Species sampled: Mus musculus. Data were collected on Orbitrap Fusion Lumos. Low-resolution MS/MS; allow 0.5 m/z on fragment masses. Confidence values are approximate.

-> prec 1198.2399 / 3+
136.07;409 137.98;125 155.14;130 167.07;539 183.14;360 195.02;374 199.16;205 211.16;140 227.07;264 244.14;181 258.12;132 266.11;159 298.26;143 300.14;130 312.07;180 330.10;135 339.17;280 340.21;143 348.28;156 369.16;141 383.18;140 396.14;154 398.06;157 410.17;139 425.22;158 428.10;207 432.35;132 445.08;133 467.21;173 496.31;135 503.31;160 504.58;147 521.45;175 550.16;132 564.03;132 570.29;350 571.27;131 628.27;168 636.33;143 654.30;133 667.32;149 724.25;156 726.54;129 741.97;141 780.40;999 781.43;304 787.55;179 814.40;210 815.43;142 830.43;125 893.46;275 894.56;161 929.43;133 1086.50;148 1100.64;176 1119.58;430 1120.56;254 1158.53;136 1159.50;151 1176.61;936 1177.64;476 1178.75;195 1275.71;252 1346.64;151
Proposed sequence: no peptide assigned
Observed mass: 3591.698 Da